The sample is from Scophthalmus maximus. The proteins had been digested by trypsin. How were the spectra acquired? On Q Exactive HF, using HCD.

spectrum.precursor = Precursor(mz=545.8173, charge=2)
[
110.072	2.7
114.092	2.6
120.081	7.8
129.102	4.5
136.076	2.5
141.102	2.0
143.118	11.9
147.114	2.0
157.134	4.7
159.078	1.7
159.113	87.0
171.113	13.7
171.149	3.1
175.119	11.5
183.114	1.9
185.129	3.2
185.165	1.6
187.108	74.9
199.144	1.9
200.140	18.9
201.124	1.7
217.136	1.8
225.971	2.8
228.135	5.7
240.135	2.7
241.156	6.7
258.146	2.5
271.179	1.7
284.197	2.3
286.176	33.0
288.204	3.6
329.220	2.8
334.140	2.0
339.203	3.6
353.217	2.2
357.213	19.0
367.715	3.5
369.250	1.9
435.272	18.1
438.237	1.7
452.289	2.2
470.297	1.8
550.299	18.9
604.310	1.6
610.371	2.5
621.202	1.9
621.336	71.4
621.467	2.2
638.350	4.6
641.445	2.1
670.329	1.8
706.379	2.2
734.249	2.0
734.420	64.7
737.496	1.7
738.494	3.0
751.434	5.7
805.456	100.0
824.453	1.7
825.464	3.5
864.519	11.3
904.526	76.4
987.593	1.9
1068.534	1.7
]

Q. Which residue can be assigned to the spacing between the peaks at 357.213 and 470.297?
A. For a gap of 113.084, the match is leucine or isoleucine (L/I), with residue mass 113.084.

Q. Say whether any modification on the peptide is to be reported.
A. No.

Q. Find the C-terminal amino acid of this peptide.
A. Residue: arginine (R).

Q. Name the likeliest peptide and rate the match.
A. SVVAIADFIR
Match confidence: very strong

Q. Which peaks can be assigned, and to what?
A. 175.119 is y1; 288.204 is y2; 435.272 is y3; 550.299 is y4; 621.336 is y5; 734.420 is y6; 367.715 is y6^2+; 805.456 is y7; 904.526 is y8; 187.108 is b2; 286.176 is b3; 357.213 is b4; 470.297 is b5; 271.179 is y2-NH3; 604.310 is y5-NH3; 339.203 is b4-H2O; 452.289 is b5-H2O; 638.350 is b7-H2O; 159.113 is a2; 329.220 is a4; 143.118 is internal-VA-CO; 157.134 is internal-AI-CO; 171.113 is internal-VA; 171.149 is internal-VV-CO; 185.129 is internal-AI; 199.144 is internal-VV; 284.197 is internal-VAI; 334.140 is internal-ADF; 120.081 is imm. F